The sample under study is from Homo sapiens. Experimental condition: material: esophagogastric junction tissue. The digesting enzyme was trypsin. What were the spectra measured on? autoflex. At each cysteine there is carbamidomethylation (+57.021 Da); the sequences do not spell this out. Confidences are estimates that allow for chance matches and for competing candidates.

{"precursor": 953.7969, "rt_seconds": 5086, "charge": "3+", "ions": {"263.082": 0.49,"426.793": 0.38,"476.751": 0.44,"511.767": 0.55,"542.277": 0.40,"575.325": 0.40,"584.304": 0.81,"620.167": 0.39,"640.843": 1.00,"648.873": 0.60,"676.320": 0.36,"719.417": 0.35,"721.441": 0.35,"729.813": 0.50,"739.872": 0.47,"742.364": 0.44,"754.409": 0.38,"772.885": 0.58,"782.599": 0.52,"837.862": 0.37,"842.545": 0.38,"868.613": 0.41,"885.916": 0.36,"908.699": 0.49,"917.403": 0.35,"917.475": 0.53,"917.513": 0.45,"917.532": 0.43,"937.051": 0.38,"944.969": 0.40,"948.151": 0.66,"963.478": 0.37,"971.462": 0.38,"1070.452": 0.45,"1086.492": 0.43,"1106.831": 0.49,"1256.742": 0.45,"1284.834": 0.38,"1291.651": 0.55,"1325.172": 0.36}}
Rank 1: EILDRDPLSQLCENEMDLIWTLR (prob. 0.90)
Elemental formula: C123H199N33O41S2; Calculated monoisotopic mass: 2858.3943 Da; Share of listed intensity explained: 22%; Protein match: Phosphatidylinositol 4,5-bisphosphate 3-kinase catalytic subunit beta isoform (PIK3CB, P42338); Location: 540-562
Ions assigned:
y4: 575.325
b6: 742.364
b8 2+: 476.751
b10 2+: 584.304
b11 2+: 640.843
b18 2+: 1086.492
b9-NH3 2+: 511.767